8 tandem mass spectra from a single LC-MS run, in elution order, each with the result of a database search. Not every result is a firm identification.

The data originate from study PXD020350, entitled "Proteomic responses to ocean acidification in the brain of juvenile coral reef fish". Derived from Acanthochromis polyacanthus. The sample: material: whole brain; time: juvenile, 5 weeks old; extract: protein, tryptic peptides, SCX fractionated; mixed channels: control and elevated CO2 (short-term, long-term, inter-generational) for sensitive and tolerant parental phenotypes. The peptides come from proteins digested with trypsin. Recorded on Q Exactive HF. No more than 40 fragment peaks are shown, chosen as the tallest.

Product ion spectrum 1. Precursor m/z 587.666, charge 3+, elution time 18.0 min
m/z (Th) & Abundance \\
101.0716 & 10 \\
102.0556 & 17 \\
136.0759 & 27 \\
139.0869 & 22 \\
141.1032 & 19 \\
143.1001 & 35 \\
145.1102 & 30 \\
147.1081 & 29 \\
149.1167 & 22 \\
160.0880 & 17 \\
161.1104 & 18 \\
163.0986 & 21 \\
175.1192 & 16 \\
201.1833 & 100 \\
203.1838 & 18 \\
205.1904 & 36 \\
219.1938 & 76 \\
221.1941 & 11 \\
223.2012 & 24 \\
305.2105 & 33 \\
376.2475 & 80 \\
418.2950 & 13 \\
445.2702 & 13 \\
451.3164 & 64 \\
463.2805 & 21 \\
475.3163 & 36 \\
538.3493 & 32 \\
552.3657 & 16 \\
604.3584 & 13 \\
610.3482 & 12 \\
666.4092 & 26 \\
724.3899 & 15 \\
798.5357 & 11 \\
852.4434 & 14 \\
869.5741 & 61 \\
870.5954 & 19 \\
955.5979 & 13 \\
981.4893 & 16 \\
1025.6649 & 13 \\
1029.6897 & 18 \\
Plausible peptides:
* [iTRAQ8plex]-ASFNQEINTK[iTRAQ8plex] at M+1 (0.99)
Theoretical neutral mass: 1758.9726 Da | Bond coverage: 9 of 9 | Source protein: Flotillin (A0A3Q1G5G1)
Assigned peaks: 101.0716: imm. Q | 102.0556: imm. E | 305.2105: intact tag | 376.2475: b1 | 445.2702: b2-H2O | 451.3164: y1 | 463.2805: b2 | 552.3657: y2 | 610.3482: b3 | 666.4092: y3 | 724.3899: b4 | 852.4434: b5 | 981.4893: b6

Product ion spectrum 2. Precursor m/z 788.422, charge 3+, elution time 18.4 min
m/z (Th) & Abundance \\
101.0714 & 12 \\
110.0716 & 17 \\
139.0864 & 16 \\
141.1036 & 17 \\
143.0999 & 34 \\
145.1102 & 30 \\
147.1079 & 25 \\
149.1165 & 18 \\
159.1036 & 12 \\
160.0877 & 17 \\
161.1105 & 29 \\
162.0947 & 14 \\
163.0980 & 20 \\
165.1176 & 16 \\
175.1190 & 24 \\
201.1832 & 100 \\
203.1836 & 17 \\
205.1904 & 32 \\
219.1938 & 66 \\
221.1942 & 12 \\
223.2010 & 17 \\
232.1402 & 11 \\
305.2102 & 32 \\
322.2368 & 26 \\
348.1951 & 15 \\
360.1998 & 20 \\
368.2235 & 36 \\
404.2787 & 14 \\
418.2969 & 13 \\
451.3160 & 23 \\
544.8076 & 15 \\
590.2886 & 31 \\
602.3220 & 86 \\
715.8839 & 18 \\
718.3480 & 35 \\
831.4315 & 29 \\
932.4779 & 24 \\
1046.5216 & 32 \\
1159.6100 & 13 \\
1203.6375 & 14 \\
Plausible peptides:
* [iTRAQ8plex]-RGQGSLGQDLNTLQTEQGR at M+1 (0.99)
Theoretical neutral mass: 2361.2304 Da | Bond coverage: 10 of 18
Assigned peaks: 101.0714: imm. Q | 175.1190: y1 | 232.1402: y2 | 305.2102: intact tag | 360.1998: y3 | 544.8076: b8²⁺ | 590.2886: y5 | 602.3220: b9²⁺ | 715.8839: b11²⁺ | 718.3480: y6 | 831.4315: y7 | 932.4779: y8 | 1046.5216: y9 | 1159.6100: y10 | 1203.6375: b9

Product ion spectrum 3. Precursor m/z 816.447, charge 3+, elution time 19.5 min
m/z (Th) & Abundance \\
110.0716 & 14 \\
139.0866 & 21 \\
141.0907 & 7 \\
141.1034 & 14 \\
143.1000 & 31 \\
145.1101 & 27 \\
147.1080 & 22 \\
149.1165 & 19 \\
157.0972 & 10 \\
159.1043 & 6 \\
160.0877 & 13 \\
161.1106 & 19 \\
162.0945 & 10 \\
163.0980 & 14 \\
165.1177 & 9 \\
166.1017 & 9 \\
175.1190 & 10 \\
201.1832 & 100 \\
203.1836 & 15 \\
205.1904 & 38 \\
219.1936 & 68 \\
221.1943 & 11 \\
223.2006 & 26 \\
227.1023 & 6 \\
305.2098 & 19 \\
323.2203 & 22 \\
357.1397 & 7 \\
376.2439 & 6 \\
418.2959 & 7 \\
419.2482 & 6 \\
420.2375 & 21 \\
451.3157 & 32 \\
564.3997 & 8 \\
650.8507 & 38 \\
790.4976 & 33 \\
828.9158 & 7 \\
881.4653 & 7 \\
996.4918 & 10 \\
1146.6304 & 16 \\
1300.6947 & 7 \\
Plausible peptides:
* [iTRAQ8plex]-DGK[iTRAQ8plex]EFDPGSDPELK[iTRAQ8plex] at M+1 (0.85)
Theoretical neutral mass: 2445.3155 Da | Bond coverage: 5 of 13
Assigned peaks: 305.2098: intact tag | 357.1397: int. DPGS | 420.2375: b1 | 451.3157: y1 | 564.3997: y2 | 650.8507: b6²⁺ | 790.4976: y4 | 828.9158: b10²⁺ | 1146.6304: y8 | 1300.6947: b6

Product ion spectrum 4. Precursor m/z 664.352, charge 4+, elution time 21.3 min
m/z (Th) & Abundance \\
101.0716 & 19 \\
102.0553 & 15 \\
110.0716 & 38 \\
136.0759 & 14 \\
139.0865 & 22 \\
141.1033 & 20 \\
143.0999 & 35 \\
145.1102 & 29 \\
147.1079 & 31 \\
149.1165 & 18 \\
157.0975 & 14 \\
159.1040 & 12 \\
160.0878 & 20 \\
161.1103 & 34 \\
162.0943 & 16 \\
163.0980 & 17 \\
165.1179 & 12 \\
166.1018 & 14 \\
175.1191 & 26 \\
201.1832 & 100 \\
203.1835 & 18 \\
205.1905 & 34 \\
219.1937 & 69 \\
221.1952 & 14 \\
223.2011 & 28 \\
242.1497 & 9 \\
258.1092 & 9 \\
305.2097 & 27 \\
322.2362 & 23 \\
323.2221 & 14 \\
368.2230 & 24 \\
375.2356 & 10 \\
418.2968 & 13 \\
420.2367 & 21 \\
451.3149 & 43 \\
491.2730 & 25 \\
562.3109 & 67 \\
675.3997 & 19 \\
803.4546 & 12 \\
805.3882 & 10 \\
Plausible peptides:
* [iTRAQ8plex]-DAALQEELN[Deamidated]K[iTRAQ8plex]QNSNDSLR (0.40)
* [iTRAQ8plex]-DAALQEELNK[iTRAQ8plex]QNSNDSLR at M+1 (0.25)
* [iTRAQ8plex]-DAALQEELNK[iTRAQ8plex]Q[Deamidated]NSNDSLR (0.15)
Assigned peaks (best match): 101.0716: imm. Q | 102.0553: imm. E | 175.1191: y1 | 305.2097: intact tag | 375.2356: y3 | 420.2367: b1 | 491.2730: b2 | 562.3109: b3 | 675.3997: b4 | 803.4546: b5 | 805.3882: y7

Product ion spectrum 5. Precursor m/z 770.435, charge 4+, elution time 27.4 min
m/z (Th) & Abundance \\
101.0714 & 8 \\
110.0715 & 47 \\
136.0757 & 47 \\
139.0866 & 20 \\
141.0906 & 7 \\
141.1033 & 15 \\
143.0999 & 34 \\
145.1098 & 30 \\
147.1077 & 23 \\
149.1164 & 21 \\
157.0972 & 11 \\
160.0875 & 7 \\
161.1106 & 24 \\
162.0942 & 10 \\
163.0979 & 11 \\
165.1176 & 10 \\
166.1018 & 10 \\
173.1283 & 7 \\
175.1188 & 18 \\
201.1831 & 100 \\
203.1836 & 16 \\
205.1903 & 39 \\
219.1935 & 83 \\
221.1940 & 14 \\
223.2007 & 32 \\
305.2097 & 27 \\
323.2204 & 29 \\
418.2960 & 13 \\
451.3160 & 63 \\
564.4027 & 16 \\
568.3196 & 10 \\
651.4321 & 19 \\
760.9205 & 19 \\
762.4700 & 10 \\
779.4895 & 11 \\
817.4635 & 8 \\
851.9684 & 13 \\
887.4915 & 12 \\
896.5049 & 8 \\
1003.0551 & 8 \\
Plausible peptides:
* [iTRAQ8plex]-K[iTRAQ8plex]HEALMSDLSAYGSSIQSLK[iTRAQ8plex] at M+1 (0.90)
Theoretical neutral mass: 3076.6995 Da | Bond coverage: 7 of 19 | Source protein: Spectrin alpha chain, non-erythrocytic 1 (A0A3Q1EVZ1)
Assigned peaks: 101.0714: imm. Q | 110.0715: imm. H | 136.0757: imm. Y | 305.2097: intact tag | 451.3160: y1 | 564.4027: y2 | 651.4321: y3 | 760.9205: b8²⁺ | 762.4700: y4-NH3 | 779.4895: y4 | 817.4635: b9²⁺ | 851.9684: b10-H2O²⁺ | 887.4915: b11-H2O²⁺ | 896.5049: b11²⁺

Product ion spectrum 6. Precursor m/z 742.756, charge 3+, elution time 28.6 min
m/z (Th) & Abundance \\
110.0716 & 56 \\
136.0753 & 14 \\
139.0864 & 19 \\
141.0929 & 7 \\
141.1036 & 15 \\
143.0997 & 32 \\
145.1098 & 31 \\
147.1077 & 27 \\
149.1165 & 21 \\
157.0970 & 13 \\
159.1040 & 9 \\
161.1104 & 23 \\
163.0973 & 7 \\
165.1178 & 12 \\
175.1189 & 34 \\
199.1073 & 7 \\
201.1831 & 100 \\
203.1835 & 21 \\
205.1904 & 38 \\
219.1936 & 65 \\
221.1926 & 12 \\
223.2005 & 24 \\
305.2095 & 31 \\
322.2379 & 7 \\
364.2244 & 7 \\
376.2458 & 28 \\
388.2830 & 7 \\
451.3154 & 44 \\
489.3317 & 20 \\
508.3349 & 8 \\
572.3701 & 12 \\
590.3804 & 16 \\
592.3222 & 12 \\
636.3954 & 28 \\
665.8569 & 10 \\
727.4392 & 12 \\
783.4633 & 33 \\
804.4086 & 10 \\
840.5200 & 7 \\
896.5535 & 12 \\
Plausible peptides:
* [iTRAQ8plex]-AITHLN[Deamidated]NNFLFGQK[iTRAQ8plex] (0.35)
* [iTRAQ8plex]-AITHLNN[Deamidated]NFLFGQK[iTRAQ8plex] (0.35)
* [iTRAQ8plex]-AITHLNNN[Deamidated]FLFGQK[iTRAQ8plex] (0.30)
Assigned peaks (best match): 110.0716: imm. H | 305.2095: intact tag | 364.2244: b4²⁺ | 376.2458: b1 | 451.3154: y1 | 489.3317: b2 | 572.3701: b3-H2O | 590.3804: b3 | 592.3222: b8²⁺ | 636.3954: y3 | 665.8569: b9²⁺ | 727.4392: b4 | 783.4633: y4 | 840.5200: b5 | 896.5535: y5

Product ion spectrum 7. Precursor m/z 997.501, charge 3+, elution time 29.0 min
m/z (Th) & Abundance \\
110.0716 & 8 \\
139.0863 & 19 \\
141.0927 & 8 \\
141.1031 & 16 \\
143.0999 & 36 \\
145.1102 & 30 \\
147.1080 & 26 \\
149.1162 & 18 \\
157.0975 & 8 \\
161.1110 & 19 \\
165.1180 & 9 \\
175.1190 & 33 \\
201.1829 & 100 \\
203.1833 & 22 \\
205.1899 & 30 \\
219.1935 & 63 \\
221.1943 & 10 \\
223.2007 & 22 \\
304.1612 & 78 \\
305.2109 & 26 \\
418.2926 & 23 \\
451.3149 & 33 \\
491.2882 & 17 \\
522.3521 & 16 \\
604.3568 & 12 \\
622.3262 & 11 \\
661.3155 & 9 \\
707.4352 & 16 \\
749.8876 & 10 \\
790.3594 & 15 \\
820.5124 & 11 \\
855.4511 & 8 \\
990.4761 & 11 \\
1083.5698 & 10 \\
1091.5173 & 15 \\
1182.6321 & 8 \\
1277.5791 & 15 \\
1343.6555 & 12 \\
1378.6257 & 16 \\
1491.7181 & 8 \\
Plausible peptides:
* [iTRAQ8plex]-WMK[iTRAQ8plex]GEEELTGETTVEEIDER at M+1 (0.99)
Theoretical neutral mass: 2988.4848 Da | Bond coverage: 11 of 19
Assigned peaks: 175.1190: y1 | 304.1612: y2 | 305.2109: intact tag | 491.2882: b1 | 622.3262: b2 | 661.3155: y5 | 749.8876: b7²⁺ | 790.3594: y6 | 990.4761: y8 | 1091.5173: y9 | 1277.5791: y11 | 1343.6555: b18²⁺ | 1378.6257: y12 | 1491.7181: y13

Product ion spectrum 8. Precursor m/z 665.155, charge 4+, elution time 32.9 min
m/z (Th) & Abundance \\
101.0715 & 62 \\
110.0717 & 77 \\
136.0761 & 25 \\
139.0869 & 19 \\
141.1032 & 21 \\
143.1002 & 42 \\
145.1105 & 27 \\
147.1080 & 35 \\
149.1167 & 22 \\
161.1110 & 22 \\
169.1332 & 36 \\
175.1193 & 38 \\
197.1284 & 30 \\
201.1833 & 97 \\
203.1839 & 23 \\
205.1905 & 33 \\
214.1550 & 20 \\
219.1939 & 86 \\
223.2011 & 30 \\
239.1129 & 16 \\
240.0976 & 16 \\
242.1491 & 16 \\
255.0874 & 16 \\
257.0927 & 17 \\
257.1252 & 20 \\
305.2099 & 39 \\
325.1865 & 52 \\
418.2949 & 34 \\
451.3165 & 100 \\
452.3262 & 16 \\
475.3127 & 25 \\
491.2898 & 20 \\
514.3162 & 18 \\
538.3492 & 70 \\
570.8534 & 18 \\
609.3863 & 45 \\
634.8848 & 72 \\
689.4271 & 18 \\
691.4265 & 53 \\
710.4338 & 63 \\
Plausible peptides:
* [iTRAQ8plex]-LRDPLQLQLPVQQLTASK[iTRAQ8plex] at M+1 (0.95)
Theoretical neutral mass: 2655.5897 Da | Bond coverage: 10 of 17
Assigned peaks: 101.0715: imm. Q | 305.2099: intact tag | 325.1865: int. PVQ | 418.2949: b1 | 451.3165: y1 | 514.3162: b6²⁺ | 538.3492: y2 | 570.8534: b7²⁺ | 609.3863: y3 | 634.8848: b8²⁺ | 689.4271: b3 | 691.4265: b9²⁺ | 710.4338: y4